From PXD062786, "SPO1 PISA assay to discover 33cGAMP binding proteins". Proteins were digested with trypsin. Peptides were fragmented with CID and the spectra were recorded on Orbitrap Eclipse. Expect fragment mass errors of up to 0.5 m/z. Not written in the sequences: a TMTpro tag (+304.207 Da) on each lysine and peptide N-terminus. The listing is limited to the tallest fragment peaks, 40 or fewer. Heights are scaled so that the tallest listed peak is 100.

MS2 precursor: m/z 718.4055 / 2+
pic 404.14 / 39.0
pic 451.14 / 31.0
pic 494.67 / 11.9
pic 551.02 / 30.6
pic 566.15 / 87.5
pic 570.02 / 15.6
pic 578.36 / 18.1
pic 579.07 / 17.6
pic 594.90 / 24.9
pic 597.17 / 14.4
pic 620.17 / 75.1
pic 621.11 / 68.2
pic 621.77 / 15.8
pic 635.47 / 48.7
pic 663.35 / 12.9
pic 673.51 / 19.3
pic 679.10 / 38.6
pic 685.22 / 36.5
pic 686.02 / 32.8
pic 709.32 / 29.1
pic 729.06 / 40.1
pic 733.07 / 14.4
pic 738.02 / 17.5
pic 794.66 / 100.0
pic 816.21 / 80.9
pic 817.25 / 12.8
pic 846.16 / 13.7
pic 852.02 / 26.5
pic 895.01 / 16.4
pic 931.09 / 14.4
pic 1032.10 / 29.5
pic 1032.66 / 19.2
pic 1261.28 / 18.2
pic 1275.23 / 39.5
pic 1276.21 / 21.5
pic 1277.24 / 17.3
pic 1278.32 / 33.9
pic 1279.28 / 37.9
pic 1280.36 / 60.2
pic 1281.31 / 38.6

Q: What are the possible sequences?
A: VTDILSQAER
ID confidence: 0.99

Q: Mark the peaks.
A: b1 at 404.14, b3 at 620.17, precursor-H2O²⁺ at 709.32, b4 at 733.07, y7 at 816.21, y7+i at 817.25, b5 at 846.16, y8 at 931.09

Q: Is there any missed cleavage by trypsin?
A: It has none.

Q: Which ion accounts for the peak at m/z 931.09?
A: Ion: y8. m/z: 931.09. Corresponds to the last 8 residues (DILSQAER), charge 1+.